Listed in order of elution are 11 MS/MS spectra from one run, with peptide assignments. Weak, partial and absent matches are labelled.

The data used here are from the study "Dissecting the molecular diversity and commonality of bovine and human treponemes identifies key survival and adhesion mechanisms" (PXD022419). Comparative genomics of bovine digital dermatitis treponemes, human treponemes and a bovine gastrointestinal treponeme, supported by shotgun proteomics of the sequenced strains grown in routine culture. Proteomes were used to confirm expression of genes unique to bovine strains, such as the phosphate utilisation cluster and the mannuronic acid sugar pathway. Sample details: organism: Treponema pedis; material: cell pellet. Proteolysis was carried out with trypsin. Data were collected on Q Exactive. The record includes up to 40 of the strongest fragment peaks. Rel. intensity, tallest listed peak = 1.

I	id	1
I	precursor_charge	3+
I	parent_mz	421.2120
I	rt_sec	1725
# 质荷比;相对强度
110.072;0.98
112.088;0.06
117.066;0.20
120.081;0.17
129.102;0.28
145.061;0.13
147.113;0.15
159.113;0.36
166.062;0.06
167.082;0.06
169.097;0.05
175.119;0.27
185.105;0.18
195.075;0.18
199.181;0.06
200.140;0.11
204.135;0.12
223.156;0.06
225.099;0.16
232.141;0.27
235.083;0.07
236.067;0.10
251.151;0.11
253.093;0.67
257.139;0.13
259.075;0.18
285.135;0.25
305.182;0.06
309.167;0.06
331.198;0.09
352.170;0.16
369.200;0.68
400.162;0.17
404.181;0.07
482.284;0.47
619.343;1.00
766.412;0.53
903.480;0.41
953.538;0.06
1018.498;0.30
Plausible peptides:
#1 GSVDHFHLHGR (99%)
Monoisotopic mass: 1260.6112 Da
Precursor neutral mass: 1260.614 Da
Fragment assignments: {"110.072": "immonium H", "112.088": "immonium R-NH3", "117.066": "a2", "120.081": "immonium F", "145.061": "b2", "175.119": "y1", "185.105": "y3^2+", "223.156": "int HL-CO", "225.099": "int DH-CO", "232.141": "y2", "251.151": "int HL", "253.093": "int DH", "257.139": "int HF-CO", "285.135": "int HF", "352.170": "y3-NH3", "369.200": "y3", "400.162": "int DHF", "482.284": "y4", "619.343": "y5", "766.412": "y6", "1018.498": "y8"}

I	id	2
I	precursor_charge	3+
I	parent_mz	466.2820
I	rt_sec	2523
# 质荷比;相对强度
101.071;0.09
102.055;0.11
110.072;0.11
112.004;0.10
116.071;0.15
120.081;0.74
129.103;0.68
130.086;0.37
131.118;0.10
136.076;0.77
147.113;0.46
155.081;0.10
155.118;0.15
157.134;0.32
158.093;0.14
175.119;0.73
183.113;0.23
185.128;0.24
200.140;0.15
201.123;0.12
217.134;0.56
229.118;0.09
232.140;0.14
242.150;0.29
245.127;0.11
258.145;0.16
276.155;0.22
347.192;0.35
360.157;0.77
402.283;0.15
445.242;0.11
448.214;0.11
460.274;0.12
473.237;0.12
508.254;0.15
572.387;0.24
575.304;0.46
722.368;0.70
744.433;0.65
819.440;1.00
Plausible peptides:
#1 QVLQALGDGIVKR (90%)
Monoisotopic mass: 1395.8198 Da
Precursor neutral mass: 1395.824 Da
Fragment assignments: {"101.071": "a1", "158.093": "y1-NH3", "175.119": "y1", "200.140": "a2", "402.283": "y3", "460.274": "precursor-H2O^3+", "572.387": "y5", "744.433": "y7"}
Likely also present: IPFDIAEK (2+), giving y1 147.113, y2 276.155, y3 347.192, b4 473.237, y5 575.304, y6 722.368

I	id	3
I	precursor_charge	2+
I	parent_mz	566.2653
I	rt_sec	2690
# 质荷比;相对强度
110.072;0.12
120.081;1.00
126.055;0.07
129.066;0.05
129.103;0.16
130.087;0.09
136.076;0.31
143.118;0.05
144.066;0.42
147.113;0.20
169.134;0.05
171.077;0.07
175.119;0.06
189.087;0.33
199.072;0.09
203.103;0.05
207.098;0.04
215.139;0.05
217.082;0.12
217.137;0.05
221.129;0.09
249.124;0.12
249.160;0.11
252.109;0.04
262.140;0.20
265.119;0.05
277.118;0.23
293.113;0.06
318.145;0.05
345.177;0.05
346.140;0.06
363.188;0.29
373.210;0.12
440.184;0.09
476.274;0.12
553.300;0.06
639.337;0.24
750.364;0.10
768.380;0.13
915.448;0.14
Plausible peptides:
#1 DTFEYLTDK (99%)
Monoisotopic mass: 1130.5132 Da
Precursor neutral mass: 1130.516 Da
Fragment assignments: {"120.081": "immonium F", "129.103": "y1-H2O", "130.087": "y1-NH3", "136.076": "immonium Y", "147.113": "y1", "189.087": "a2", "199.072": "b2-H2O", "215.139": "int LT", "217.082": "b2", "221.129": "int TF-CO", "249.124": "int TF", "262.140": "y2", "265.119": "int EY-CO", "277.118": "int FE", "293.113": "int EY", "345.177": "y3-H2O", "346.140": "b3-H2O", "363.188": "y3", "440.184": "int FEY", "476.274": "y4", "639.337": "y5", "750.364": "y6-H2O", "768.380": "y6", "915.448": "y7"}

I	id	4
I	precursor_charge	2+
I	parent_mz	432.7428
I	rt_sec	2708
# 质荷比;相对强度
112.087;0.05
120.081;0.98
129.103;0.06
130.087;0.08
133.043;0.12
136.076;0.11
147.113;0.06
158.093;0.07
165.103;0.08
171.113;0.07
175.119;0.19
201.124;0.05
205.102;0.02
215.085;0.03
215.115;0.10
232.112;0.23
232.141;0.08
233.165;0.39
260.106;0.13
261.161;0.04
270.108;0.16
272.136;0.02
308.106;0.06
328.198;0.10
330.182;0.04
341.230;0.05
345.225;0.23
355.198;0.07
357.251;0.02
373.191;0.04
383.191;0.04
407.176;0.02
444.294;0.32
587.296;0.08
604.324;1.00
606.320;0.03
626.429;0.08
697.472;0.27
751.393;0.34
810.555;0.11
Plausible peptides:
#1 LFC(cam)VLGR (99%)
Monoisotopic mass: 863.4687 Da
Precursor neutral mass: 863.471 Da
Fragment assignments: {"112.087": "immonium R-NH3", "120.081": "immonium F", "133.043": "immonium C(cam)", "158.093": "y1-NH3", "171.113": "int LG", "175.119": "y1", "215.115": "y2-NH3", "232.112": "int C(cam)V-CO", "232.141": "y2", "233.165": "a2", "260.106": "int C(cam)V", "261.161": "b2", "308.106": "int FC(cam)", "328.198": "y3-NH3", "345.225": "y3", "373.191": "int C(cam)VL", "407.176": "int FC(cam)V", "444.294": "y4", "587.296": "y5-NH3", "604.324": "y5", "751.393": "y6"}

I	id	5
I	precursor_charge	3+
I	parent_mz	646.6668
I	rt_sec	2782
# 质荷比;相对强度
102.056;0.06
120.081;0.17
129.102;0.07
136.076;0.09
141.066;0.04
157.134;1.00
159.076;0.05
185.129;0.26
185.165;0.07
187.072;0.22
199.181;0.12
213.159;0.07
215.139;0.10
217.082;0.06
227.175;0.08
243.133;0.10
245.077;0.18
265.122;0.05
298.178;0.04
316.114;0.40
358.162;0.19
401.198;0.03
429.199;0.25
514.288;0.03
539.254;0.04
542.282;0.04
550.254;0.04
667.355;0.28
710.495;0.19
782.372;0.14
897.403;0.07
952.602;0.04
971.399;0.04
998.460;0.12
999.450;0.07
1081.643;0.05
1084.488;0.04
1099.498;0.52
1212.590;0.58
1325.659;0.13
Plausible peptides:
#1 AIADELIITTDDGSYGRK (90%)
Monoisotopic mass: 1936.9742 Da
Precursor neutral mass: 1936.979 Da
Fragment assignments: {"102.056": "immonium E", "129.102": "y1-H2O", "136.076": "immonium Y", "157.134": "a2", "159.076": "int AD-CO", "185.129": "b2", "187.072": "int AD", "199.181": "int LI-CO", "215.139": "int IT", "217.082": "int TD", "227.175": "int LI", "243.133": "int EL", "245.077": "int DE", "316.114": "int ADE", "358.162": "int DEL", "429.199": "int IADE", "550.254": "y10^2+", "667.355": "y6", "782.372": "y7", "897.403": "y8", "998.460": "y9", "1099.498": "y10", "1212.590": "y11", "1325.659": "y12"}

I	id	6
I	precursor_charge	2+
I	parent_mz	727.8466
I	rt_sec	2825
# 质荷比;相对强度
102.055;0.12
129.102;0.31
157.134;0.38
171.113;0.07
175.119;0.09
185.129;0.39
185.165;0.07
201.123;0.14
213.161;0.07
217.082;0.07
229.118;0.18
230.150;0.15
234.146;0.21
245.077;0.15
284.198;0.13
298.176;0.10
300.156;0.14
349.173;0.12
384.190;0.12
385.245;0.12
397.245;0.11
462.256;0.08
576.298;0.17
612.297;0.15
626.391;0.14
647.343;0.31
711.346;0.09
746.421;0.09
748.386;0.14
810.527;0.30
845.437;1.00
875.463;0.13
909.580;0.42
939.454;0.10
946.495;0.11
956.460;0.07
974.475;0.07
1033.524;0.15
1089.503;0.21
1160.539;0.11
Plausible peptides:
#1 LDESAEVIM(ox)FER (90%)
Monoisotopic mass: 1453.6759 Da
Precursor neutral mass: 1453.679 Da
Fragment assignments: {"102.055": "immonium E", "175.119": "y1", "201.123": "a2", "229.118": "b2", "711.346": "y5", "746.421": "y6-CH4SO", "875.463": "y7-CH4SO", "939.454": "y7", "946.495": "y8-CH4SO", "1033.524": "y9-CH4SO"}
Likely also present: ALVTKPSIVLADEPTANLDSK (3+), giving b2 185.129, y2 234.146, b3 284.198, y3 349.173, b4 385.245, y4 462.256, y5 576.298, y7 748.386, y8 845.437, b9 909.580, y9 974.475, y10 1089.503, y11 1160.539

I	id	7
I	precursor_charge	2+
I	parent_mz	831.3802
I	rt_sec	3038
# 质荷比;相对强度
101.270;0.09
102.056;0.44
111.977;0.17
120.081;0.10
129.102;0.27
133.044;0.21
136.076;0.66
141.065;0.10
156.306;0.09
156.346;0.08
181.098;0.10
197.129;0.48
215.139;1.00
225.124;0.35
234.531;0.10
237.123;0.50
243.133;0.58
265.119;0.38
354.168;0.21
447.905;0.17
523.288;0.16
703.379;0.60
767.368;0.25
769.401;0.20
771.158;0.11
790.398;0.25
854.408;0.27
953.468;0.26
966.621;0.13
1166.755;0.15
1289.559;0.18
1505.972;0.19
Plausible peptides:
#1 ELELC(cam)YSPM(ox)FGTAK (90%)
Monoisotopic mass: 1660.7477 Da
Precursor neutral mass: 1660.746 Da
Fragment assignments: {"102.056": "a1", "120.081": "immonium F", "129.102": "y1-H2O", "133.044": "immonium C(cam)", "136.076": "immonium Y", "215.139": "a2", "225.124": "b2-H2O", "243.133": "b2", "354.168": "b3-H2O", "523.288": "y5", "703.379": "y7-CH4SO", "767.368": "y7", "854.408": "y8", "953.468": "y9-CH4SO"}

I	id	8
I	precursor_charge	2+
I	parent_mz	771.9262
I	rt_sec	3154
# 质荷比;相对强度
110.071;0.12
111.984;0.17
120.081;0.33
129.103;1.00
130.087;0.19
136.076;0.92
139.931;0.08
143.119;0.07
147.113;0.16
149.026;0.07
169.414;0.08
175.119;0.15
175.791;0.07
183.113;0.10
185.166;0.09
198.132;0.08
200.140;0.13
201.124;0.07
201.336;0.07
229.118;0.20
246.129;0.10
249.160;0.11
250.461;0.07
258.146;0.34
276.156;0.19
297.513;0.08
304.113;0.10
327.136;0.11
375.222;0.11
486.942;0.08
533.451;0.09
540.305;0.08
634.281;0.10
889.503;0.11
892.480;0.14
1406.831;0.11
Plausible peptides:
#1 KASTDIIYYLVEK (90%)
Monoisotopic mass: 1541.8341 Da
Precursor neutral mass: 1541.838 Da
Fragment assignments: {"129.103": "y1-H2O", "130.087": "y1-NH3", "136.076": "immonium Y", "147.113": "y1", "183.113": "b2-NH3", "200.140": "b2", "258.146": "y2-H2O", "276.156": "y2", "304.113": "int STD", "375.222": "y3", "892.480": "b8"}

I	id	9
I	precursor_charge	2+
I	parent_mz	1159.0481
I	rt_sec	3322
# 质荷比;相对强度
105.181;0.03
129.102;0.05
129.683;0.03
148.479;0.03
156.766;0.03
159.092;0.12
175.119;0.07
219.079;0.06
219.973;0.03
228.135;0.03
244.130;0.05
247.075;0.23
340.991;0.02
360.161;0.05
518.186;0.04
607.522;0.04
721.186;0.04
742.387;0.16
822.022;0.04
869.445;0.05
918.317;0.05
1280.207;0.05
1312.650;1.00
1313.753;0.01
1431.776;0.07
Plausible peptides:
#1 DMIWTDDKPVTSADYAYGIR (90%)
Monoisotopic mass: 2316.0732 Da
Precursor neutral mass: 2316.082 Da
Fragment assignments: {"159.092": "immonium W", "175.119": "y1", "219.079": "a2", "244.130": "int DK", "247.075": "b2", "360.161": "b3", "518.186": "int WTDD", "742.387": "y6", "1312.650": "y12"}

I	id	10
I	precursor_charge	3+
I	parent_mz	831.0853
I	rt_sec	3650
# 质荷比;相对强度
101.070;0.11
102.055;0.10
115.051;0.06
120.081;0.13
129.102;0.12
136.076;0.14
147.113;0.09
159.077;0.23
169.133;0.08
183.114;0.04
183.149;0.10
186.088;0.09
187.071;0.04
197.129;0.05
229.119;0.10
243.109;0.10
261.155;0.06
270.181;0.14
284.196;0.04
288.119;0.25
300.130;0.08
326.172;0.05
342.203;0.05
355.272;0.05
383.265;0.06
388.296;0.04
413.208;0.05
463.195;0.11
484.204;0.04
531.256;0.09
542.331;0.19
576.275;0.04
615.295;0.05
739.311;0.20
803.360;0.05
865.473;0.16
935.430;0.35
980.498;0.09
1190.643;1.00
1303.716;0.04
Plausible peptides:
#1 VGLIVMTITNNSAGGQPVSMENMK (60%)
#2 something unlisted (40%)
Precursor neutral mass: 2490.234 Da
Fragment assignments: {"101.070": "immonium Q", "102.055": "immonium E", "129.102": "a2", "147.113": "y1", "270.181": "b3", "355.272": "a4", "383.265": "b4", "739.311": "y6", "935.430": "y8"}
Likely also present: TGEVDLIYGGGQIPLDSFNELKK (3+), giving b2 159.077, b3 288.119, b6 615.295, y7 865.473, y8 980.498, y10 1190.643, y11 1303.716

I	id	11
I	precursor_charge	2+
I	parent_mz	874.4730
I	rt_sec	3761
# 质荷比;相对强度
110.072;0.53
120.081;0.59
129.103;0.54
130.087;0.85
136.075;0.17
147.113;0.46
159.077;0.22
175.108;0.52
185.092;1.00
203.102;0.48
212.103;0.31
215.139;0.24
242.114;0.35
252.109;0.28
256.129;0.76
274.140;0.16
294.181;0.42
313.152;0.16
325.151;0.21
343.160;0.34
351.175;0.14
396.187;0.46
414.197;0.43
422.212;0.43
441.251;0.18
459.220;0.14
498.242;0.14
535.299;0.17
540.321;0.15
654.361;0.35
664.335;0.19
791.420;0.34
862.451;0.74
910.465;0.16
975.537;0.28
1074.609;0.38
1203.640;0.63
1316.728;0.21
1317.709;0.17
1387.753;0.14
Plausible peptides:
#1 TTASAIEVLAHNVFFK (99%)
Monoisotopic mass: 1746.9305 Da
Precursor neutral mass: 1746.931 Da
Fragment assignments: {"110.072": "immonium H", "120.081": "immonium F", "129.103": "y1-H2O", "130.087": "y1-NH3", "147.113": "y1", "159.077": "int AS", "175.108": "a2", "185.092": "b2-H2O", "203.102": "b2", "252.109": "int HN", "256.129": "b3-H2O", "274.140": "b3", "294.181": "y2", "343.160": "b4-H2O", "351.175": "int HNV", "414.197": "b5-H2O", "422.212": "int AHNV", "441.251": "y3", "498.242": "int HNVF", "540.321": "y4", "654.361": "y5", "791.420": "y6", "862.451": "y7", "975.537": "y8", "1074.609": "y9", "1203.640": "y10", "1316.728": "y11", "1387.753": "y12"}